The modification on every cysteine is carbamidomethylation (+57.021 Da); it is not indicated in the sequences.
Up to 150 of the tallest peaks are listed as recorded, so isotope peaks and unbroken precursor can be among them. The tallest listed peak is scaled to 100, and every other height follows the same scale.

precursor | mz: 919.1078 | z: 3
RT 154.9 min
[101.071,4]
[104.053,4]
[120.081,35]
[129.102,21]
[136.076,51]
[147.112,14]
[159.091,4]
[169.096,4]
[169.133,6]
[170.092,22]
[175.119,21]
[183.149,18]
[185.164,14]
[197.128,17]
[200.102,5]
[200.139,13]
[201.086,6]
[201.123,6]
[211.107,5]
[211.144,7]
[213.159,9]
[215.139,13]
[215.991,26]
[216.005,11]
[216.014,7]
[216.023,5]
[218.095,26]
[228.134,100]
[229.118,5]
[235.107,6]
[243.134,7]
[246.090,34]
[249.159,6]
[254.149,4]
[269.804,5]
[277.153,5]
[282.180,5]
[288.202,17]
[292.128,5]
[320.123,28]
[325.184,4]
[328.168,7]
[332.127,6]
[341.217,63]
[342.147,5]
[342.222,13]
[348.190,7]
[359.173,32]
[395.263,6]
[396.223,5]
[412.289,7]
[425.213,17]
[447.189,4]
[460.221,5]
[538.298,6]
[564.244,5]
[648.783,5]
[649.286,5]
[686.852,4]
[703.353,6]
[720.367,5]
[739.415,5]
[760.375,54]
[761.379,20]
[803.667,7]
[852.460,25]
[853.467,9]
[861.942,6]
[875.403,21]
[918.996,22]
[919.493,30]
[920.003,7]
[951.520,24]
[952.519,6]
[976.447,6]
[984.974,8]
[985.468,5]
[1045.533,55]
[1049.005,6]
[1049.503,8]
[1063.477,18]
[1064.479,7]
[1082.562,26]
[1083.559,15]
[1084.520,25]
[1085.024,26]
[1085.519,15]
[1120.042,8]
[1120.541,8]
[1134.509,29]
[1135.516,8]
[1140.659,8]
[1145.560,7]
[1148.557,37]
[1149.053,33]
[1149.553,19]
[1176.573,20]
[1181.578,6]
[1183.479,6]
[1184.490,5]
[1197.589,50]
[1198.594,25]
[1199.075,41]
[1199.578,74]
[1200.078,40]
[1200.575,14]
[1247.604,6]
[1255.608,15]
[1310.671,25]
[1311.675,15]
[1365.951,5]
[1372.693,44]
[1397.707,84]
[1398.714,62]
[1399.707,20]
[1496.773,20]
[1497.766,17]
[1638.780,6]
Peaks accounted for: 1199.578 y24++ 13C, 760.375 y7, 1199.075 y24++, 1200.078 y24++ 13C2, 1148.557 y23++, 246.090 b2, 1149.053 y23++ 13C, 359.173 b3, 1134.509 y11, 218.095 a2, 1085.024 y21++ 13C, 1084.520 y21++, 175.119 y1, 875.403 y8, 761.379 y7 13C, 1149.553 y23++ 13C2, 1063.477 y10, 1255.608 y25++, 1085.519 y21++ 13C2, 1200.575 y24++ 13C3, 1120.042 y22++, 1049.503 y20++ 13C, 1135.516 y11 13C, 1120.541 y22++ 13C, 984.974 y19++, 1064.479 y10 13C, 976.447 y9, 1049.005 y20++, 703.353 y6, 1247.604 y12, 1183.479 b12, 200.102 int. GAA, 985.468 y19++ 13C, 1184.490 b12 13C, 460.221 b4, 342.147 b3-NH3, 101.071 imm Q, 104.053 imm M
Possible peptides:
1) NMITGAAQMDGAILVIASTDGPMAQTR, carrying a sodium ion in place of a proton (+21.982 Da) at an undetermined site, 90%

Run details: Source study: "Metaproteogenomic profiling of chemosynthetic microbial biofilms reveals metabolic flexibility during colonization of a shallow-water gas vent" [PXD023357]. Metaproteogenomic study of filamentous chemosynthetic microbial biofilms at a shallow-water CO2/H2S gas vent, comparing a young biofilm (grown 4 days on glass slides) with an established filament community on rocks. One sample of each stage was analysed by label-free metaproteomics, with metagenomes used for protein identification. Sample details: organism: microbial mat metagenome (Epsilon- and Gammaproteobacteria); material: filamentous microbial biofilm; setting: shallow-water marine gas vent, about 3 m depth; extract: total protein, Laemmli buffer and urea, in-gel trypsin digest; method: label-free nanoLC-MS/MS, C18, Q Exactive HF, data-dependent acquisition. The peptides result from digestion with trypsin.